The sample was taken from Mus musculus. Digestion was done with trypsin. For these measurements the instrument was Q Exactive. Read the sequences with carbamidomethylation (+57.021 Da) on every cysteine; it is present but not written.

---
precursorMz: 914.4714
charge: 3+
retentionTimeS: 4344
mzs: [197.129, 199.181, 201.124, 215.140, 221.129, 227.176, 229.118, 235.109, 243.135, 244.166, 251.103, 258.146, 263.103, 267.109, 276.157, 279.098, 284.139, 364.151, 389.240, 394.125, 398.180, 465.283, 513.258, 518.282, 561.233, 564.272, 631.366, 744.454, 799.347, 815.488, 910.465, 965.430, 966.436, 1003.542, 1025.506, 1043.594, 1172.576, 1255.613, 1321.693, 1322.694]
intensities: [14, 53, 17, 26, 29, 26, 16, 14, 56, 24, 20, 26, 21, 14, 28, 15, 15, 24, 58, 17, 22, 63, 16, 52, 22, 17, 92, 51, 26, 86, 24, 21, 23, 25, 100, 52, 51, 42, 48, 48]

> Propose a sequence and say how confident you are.
IITHPSFNDFTFDYDIALLELEK 0.99

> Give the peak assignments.
y_2 = 276.157, y_3 = 389.240, y_4 = 518.282, y_5 = 631.366, y_6 = 744.454, y_7 = 815.488, y_9 = 1043.594, y_11 = 1321.693, b_2 = 227.176, b_4 = 465.283, b_9 = 1025.506, b_9++ = 513.258, b_10 = 1172.576, y_2-H2O = 258.146, b_11-H2O = 1255.613, a_2 = 199.181, internal IT-H2O = 197.129, internal DI-CO = 201.124, internal IT = 215.140, internal DI = 229.118, internal SF = 235.109, internal LE = 243.135, internal DY-CO = 251.103, internal DF = 263.103, internal DY = 279.098, internal DFT = 364.151, internal DYD = 394.125, internal PSFND = 561.233, y_11 iso1 = 1322.694

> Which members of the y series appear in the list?
y2, y3, y4, y5, y6, y7, y9 and y11.

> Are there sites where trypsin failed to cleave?
Zero.

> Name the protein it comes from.
Suppressor of tumorigenicity 14 protein homolog (St14, P56677), residues 697 to 719.

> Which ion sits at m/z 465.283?
m/z 465.283 represents b_4, namely the first 4 residues (IITH), charge 1+.